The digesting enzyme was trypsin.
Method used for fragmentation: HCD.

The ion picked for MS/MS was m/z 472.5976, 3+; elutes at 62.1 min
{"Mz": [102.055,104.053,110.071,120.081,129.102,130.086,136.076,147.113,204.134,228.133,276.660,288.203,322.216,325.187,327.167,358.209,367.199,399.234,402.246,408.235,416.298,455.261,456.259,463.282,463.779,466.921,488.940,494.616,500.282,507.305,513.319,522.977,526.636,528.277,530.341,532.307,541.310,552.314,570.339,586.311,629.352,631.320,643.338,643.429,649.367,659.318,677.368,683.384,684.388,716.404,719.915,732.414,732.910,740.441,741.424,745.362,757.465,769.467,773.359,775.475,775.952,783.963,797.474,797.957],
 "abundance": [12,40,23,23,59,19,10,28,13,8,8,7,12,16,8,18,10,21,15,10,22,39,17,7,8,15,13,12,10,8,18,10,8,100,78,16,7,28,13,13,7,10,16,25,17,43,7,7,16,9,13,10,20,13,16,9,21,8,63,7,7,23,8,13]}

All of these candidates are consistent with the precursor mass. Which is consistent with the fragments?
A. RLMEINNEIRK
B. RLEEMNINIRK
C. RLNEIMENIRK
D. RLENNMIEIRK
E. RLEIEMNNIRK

B - RLEEMNINIRK.

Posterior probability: 0.99
Fragment assignments: immonium E 102.055; immonium M 104.053; y1-18 129.102; y1-17 130.086; y1 147.113; int(NI) 228.133; y5^2+ 322.216; b3 399.234; y3 416.298; int(NINI) 455.261; parent-17^3+ 466.921; a4 500.282; y4-17 513.319; b4 528.277; y4 530.341; a5 631.320; y5 643.429; b5 659.318; y6-17 740.441; a6 745.362; y6 757.465; b6 773.359